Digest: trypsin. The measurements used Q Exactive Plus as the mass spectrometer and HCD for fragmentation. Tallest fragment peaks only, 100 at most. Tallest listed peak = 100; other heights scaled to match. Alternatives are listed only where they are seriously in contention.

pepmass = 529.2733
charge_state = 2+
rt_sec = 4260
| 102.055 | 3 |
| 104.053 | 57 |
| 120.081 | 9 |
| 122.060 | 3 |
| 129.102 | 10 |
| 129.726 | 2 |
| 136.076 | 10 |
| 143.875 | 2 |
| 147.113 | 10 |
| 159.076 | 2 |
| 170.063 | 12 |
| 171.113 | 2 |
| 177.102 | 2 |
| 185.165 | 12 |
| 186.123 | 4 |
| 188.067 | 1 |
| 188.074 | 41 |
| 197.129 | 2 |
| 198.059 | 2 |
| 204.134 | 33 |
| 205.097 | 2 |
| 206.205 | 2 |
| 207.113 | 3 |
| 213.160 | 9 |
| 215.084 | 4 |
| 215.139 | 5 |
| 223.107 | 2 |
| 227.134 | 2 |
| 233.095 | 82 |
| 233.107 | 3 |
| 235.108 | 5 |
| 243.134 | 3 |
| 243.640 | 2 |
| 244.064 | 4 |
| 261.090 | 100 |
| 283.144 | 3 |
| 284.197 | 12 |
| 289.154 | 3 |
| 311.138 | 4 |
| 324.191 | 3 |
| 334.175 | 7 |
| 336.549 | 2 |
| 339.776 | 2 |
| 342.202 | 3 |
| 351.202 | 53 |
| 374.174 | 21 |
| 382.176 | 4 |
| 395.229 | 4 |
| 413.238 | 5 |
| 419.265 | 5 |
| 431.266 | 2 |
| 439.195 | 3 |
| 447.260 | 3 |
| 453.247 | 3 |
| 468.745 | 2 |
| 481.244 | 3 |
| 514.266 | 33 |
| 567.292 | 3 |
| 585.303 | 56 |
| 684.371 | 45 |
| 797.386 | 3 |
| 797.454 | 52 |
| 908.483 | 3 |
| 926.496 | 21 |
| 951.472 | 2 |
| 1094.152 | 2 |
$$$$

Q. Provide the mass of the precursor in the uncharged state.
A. 1056.532 Da, the result of (m/z minus 1.00728) times 2.

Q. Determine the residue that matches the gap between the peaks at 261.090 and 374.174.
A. The residue matching the gap of 113.084 is leucine or isoleucine (L/I), residue mass 113.084.

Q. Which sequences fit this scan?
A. MELVAYFGK (almost certain)

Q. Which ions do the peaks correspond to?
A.
102.055 → imm E
104.053 → imm M
120.081 → imm F
129.102 → y1-H2O
136.076 → imm Y
147.113 → y1
171.113 → int VA
177.102 → int FG-CO
185.165 → int LV-CO
186.123 → y2-H2O
204.134 → y2
205.097 → int FG
207.113 → int AY-CO
213.160 → int LV
215.139 → int EL-CO
233.095 → a2
235.108 → int AY
243.134 → int EL
261.090 → b2
283.144 → int YF-CO
284.197 → int LVA
311.138 → int YF
324.191 → int ELV-H2O
334.175 → y3-NH3
342.202 → int ELV
351.202 → y3
374.174 → b3
382.176 → int AYF
413.238 → int ELVA
439.195 → int AYFG
447.260 → int LVAY
481.244 → int VAYF
514.266 → y4
585.303 → y5
684.371 → y6
797.454 → y7
908.483 → y8-H2O
926.496 → y8